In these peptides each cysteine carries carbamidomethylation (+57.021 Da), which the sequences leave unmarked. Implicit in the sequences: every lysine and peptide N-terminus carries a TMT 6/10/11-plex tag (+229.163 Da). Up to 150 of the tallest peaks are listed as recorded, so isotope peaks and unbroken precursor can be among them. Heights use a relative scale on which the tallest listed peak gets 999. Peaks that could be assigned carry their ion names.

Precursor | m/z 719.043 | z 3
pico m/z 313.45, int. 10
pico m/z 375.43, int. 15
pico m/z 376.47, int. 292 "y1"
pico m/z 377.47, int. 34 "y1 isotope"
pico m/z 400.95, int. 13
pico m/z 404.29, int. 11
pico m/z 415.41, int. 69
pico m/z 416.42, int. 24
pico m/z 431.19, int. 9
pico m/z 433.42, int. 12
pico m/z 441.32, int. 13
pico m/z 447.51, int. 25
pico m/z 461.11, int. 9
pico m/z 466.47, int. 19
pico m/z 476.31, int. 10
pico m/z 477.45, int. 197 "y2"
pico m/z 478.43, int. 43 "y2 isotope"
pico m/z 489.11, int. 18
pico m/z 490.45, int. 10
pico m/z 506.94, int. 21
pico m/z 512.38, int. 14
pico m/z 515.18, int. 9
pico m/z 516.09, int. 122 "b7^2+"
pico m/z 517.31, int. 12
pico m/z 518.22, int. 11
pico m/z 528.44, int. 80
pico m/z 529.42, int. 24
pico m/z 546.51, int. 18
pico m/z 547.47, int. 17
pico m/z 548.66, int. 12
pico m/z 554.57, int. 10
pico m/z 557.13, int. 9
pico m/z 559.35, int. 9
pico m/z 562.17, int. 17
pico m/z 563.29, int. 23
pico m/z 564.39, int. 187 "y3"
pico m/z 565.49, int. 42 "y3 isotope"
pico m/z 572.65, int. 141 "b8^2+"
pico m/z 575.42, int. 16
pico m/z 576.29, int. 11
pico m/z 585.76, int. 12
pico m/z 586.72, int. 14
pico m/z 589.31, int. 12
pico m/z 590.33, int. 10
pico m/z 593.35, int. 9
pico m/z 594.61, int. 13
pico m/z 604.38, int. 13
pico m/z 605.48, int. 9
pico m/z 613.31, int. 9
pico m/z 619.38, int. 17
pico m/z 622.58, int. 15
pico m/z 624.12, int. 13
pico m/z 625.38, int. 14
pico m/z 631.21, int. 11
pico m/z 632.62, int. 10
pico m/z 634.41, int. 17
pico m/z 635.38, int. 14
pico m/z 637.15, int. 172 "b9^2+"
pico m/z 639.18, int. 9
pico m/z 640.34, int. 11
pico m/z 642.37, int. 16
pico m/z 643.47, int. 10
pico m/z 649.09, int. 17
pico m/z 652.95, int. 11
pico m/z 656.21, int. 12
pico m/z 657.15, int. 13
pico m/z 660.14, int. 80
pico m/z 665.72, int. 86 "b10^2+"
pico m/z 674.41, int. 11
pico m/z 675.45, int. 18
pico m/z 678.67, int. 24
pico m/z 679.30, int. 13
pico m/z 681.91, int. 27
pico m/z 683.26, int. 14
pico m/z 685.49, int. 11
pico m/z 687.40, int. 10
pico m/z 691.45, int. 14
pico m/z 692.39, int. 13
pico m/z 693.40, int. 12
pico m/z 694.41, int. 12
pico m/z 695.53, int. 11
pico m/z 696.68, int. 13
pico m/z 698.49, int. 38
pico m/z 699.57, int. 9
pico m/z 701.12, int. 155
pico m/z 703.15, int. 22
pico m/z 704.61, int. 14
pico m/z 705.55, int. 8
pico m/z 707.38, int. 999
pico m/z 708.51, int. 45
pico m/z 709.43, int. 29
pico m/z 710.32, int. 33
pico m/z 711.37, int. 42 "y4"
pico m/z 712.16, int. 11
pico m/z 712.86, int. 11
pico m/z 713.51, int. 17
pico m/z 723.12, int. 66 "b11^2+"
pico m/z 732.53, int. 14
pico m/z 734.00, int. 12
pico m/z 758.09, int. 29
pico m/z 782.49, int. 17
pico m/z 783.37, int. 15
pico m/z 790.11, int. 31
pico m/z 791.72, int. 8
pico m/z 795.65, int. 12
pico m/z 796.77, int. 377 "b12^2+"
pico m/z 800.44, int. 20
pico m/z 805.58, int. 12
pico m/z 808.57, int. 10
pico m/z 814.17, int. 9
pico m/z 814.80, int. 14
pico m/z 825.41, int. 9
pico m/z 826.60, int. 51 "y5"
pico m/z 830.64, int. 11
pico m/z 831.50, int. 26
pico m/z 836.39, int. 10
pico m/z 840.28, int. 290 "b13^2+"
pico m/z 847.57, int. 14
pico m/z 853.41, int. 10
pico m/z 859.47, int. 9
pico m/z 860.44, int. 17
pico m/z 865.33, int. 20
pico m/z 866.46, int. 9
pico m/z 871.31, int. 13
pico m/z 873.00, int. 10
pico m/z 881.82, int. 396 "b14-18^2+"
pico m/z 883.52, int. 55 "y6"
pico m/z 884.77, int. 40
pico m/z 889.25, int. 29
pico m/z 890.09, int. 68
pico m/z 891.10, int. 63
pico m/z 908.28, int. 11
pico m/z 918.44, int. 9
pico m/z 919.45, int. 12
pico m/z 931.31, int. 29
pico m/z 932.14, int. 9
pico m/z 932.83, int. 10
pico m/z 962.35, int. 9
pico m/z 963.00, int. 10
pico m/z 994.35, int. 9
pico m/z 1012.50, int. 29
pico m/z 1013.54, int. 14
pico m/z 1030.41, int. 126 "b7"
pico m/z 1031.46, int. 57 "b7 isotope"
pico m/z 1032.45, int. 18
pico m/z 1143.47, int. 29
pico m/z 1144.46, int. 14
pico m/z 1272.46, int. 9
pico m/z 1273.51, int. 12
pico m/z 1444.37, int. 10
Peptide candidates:
1. WMSPEAVLEGDFSTK - 99%
Mods: only the fixed ones | Elemental formula: C92[13C]8H153N19[15N]2O29S | Backbone bonds with an ion: 8 of 14 | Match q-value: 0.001 | From protein: Inactive tyrosine-protein kinase 7 (Ptk7, Q8BKG3) | Taxon: Mus musculus | Precursor neutral mass: 2154.107 Da | Residues whose order the peaks leave open: W1-V7

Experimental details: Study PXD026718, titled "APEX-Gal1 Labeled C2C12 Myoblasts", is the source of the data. Sample from Mus musculus. Sample details: strain: C2C12; material: myoblast cells; treatment: APEX-galectin-1 proximity labeling; extract: streptavidin enrichment of biotinylated proteins. Digestion: trypsin. MS2 spectra: CID, acquired on Orbitrap Fusion. MS2 resolution: low (0.5 m/z tolerance).